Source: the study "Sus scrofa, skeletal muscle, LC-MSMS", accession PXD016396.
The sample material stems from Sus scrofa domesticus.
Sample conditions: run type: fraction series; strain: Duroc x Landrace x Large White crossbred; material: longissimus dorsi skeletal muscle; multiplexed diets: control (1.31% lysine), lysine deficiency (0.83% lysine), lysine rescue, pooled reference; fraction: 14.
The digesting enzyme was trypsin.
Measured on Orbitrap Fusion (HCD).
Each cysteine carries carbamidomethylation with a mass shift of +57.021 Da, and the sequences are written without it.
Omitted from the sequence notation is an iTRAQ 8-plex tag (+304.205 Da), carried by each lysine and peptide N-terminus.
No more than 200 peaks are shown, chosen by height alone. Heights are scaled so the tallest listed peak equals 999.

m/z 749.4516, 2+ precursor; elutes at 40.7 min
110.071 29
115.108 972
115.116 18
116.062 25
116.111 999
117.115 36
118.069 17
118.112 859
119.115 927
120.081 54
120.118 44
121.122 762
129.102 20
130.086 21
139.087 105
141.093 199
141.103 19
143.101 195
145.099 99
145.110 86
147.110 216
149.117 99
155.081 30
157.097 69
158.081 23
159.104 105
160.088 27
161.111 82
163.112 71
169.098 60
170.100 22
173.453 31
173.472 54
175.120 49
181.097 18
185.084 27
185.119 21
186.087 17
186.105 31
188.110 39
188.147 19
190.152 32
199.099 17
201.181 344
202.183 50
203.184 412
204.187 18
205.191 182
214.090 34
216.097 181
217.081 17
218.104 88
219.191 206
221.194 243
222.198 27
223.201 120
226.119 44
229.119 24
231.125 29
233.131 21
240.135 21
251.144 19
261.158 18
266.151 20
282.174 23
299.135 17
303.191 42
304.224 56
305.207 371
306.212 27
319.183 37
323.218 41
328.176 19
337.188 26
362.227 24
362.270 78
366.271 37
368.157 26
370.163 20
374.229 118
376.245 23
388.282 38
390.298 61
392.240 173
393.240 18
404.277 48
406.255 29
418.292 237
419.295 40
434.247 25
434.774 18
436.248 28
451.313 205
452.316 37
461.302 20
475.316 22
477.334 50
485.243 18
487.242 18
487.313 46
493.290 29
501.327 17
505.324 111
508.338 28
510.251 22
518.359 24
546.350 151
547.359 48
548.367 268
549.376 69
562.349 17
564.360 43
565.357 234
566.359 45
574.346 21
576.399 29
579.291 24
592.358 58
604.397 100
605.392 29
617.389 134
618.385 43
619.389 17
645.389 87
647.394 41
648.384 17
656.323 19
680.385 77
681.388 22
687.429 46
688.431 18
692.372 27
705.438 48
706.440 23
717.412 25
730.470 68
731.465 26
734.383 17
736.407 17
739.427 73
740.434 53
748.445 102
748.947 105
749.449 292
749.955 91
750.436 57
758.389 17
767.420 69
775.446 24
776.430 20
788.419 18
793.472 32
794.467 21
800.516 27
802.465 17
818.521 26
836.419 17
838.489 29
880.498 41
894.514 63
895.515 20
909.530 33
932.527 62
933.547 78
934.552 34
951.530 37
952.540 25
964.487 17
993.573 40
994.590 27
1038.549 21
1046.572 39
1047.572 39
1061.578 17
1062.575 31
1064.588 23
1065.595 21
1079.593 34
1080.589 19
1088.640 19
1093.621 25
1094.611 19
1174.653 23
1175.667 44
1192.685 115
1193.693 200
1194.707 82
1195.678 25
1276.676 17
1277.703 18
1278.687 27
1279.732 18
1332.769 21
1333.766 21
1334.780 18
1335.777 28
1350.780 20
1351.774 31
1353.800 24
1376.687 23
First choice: SIVTLDGGK (almost certain, 99%)
Elemental formula: C52[13C]14H116N16[15N]2O20; Order taken from the database: none
Labelled peaks: 116.111: reporter ion; 115.108: reporter ion; 119.115: reporter ion; 118.112: reporter ion; 121.122: reporter ion; 749.449: parent²⁺; 565.357: y3; 451.313: y1; 392.240: b1; 505.324: b2; 604.397: b3; 749.955: parent²⁺ M+1; 933.547: b6; 680.385: y4; 894.514: y6; 477.334: a2; 705.438: b4; 487.313: b2-H2O; 687.429: b4-H2O; 566.359: y3 M+1; 120.118: reporter ion; 993.573: y7; 452.316: y1 M+1; 117.115: reporter ion; 934.552: b6 M+1; 793.472: y5; 576.399: a3; 508.338: y2; 800.516: b5-H2O; 818.521: b5; 775.446: y5-H2O; 706.440: b4 M+1; 681.388: y4 M+1; 895.515: y6 M+1; 776.430: y5-NH3; 1088.640: y8-H2O; 688.431: b4-H2O M+1; 393.240: b1 M+1; 115.116: reporter ion